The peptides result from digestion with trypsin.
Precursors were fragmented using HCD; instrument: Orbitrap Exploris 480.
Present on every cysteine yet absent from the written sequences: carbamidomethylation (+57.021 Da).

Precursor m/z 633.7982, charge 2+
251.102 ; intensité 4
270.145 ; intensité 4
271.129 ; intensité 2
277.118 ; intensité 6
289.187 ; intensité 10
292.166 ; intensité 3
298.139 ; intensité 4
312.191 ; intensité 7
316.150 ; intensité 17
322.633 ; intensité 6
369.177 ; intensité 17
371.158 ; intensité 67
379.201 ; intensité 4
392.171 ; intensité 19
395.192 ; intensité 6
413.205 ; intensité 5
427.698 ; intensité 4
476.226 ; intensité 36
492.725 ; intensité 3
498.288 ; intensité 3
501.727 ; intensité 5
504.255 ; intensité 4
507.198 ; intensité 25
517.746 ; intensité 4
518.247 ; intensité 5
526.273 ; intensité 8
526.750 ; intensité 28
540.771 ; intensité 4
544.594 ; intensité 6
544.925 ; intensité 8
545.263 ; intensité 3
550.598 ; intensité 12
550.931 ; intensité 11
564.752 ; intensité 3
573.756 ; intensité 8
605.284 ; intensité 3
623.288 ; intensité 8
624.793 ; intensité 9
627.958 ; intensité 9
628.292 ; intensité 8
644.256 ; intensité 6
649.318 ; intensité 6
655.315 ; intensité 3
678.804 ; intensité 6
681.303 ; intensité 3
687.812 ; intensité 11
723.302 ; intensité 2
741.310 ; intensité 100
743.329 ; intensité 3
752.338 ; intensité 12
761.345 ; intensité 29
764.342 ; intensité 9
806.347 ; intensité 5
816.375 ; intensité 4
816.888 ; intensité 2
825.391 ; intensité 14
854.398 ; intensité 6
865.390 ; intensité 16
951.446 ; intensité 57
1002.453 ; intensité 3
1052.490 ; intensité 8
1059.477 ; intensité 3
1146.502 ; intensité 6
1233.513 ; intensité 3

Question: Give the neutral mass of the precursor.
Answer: With 1.00728 as the proton mass, (m/z − 1.00728) × 2 = 1265.582 Da.

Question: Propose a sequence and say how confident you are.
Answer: DVTPIPHN[Deamidated]GCR [0.99]

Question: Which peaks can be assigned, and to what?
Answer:
y3 392.171
y4 507.198
y5 644.256
y5²⁺ 322.633
y6 741.310
y6²⁺ 371.158
y7 854.398
y7²⁺ 427.698
y8 951.446
y8²⁺ 476.226
y9 1052.490
y9²⁺ 526.750
b3 316.150
b4 413.205
y9-H2O²⁺ 517.746
b3-H2O 298.139
b4-H2O 395.192
precursor-H2O²⁺ 624.793
int TPI 312.191
y9-H2O²⁺ 13C 518.247

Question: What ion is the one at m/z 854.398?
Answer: What appears at m/z 854.398 is y7, namely the last 7 residues (IPHNGCR), charge 1+.